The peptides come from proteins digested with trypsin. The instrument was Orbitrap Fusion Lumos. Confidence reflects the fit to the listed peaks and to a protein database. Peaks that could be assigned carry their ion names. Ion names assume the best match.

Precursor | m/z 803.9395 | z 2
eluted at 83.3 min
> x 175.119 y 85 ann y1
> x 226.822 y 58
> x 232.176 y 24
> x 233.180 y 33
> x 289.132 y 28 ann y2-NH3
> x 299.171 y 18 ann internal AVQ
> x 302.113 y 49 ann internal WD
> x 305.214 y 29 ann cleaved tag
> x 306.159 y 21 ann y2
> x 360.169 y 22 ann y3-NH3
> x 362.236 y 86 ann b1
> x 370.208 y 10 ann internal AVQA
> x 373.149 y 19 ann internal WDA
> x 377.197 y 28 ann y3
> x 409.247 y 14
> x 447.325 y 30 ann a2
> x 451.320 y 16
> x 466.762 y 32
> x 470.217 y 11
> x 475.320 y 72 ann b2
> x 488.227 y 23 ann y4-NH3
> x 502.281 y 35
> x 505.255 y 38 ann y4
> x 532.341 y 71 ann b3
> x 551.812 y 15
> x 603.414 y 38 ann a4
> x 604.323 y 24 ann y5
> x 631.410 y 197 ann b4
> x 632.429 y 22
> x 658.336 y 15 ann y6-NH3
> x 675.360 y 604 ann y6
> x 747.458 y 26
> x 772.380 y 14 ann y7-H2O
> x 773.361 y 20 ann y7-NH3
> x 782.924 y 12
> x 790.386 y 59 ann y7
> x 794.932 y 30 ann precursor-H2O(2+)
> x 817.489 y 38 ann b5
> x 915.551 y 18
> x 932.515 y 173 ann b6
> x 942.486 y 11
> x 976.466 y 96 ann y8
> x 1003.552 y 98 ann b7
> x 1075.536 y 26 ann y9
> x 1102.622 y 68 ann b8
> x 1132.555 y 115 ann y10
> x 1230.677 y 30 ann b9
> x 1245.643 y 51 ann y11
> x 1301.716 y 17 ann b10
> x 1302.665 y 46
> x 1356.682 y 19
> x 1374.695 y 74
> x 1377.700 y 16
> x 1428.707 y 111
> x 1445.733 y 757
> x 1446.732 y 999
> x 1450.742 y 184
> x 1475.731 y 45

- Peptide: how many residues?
  The peptide is 12 residues long.

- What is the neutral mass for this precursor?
  Mass (neutral) 1605.864 Da, computed as (m/z − 1.00728) × 2.

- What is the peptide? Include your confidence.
  (+304.21)-GLGVWDAVQAMR
Confidence: 99%

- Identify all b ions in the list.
  b1, b2, b3, b4, b5, b6, b7, b8, b9 and b10.

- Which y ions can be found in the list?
  y1, y2, y3, y4, y5, y6, y7, y8, y9, y10 and y11.

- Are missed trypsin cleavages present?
  None were missed.